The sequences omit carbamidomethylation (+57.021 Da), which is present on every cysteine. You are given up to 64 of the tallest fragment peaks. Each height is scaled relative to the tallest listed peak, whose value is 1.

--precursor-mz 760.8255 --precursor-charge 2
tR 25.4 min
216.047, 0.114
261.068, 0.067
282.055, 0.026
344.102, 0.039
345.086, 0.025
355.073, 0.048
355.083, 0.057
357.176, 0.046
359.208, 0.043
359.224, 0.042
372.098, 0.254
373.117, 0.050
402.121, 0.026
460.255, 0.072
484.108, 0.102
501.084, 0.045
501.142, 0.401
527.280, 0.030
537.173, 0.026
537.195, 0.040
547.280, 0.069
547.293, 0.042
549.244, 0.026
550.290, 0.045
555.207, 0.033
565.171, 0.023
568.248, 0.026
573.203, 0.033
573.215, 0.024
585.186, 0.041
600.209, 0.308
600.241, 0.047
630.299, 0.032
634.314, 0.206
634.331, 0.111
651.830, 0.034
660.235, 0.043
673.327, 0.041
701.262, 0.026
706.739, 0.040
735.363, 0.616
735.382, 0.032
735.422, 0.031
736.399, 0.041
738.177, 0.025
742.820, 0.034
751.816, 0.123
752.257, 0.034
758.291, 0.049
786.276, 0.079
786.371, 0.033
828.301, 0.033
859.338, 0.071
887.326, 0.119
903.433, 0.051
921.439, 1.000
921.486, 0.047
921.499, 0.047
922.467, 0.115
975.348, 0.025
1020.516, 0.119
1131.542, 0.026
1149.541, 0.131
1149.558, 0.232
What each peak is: 921.44 y8+; 735.36 y7+; 501.14 b3+; 600.21 b4+; 372.10 b2+; 1149.56 y10+; 634.31 y6+; 751.82 parent-H2O++; 1020.52 y9+; 887.33 b6+; 484.11 b3-NH3+; 786.28 b5+; 460.26 y4+; 859.34 a6+; 547.28 y5+; 903.43 y8-H2O+; 758.29 a5+; 355.07 b2-NH3+; 357.18 int. QEV; 359.21 y3+; 344.10 a2+; 630.30 y11-H2O++; 1131.54 y10-H2O+
Peptide call: Y(ph)QEVWTSSTSPR
Est. probability: 99%
Not ruled out: -
Mods: phosphorylation on Y1
Elemental formula: C63H94N17O25P
Theoretical neutral mass: 1519.6344 Da
Intensity explained: 69%
Taxon: Homo sapiens
Measured neutral mass: 1519.636 Da
Residues whose order the peaks leave open: Y1-Q2, S10-R12

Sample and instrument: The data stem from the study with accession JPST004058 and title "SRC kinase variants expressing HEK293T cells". Sampled organism(s): Homo sapiens. Sample conditions: strain: HEK293T; material: cell lysate; extract: TiO2 phosphopeptide enrichment. Proteins were proteolysed with trypsin.